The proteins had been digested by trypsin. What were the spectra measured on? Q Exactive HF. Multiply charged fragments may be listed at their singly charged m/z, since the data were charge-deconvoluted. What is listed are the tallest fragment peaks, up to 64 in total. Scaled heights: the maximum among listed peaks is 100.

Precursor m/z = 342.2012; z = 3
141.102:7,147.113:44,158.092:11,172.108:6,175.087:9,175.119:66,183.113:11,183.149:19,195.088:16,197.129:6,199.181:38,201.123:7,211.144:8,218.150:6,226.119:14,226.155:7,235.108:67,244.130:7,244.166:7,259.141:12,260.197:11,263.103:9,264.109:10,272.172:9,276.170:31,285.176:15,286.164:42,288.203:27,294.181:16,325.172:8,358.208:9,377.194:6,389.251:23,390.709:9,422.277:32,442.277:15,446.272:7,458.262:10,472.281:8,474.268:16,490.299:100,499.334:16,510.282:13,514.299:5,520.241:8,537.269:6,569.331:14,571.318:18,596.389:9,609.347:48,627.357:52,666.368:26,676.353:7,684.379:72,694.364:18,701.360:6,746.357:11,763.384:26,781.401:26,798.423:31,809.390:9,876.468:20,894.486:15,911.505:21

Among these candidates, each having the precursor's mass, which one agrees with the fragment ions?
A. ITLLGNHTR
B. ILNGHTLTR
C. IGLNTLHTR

(B)
The b and y ions that match come to 3 for A, 8 for B and 4 for C.

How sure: 99%
Identified fragments:
y1	175.119
y2	276.170
y3	389.251
y4	490.299
y5	627.357
y6	684.379
y7	798.423
y8	911.505
y1-NH3	158.092
y2-NH3	259.141
y5-H2O	609.347
y6-H2O	666.368
y7-NH3	781.401
y7-H2O++	390.709
y8-NH3	894.486
a2	199.181
internal GH	195.088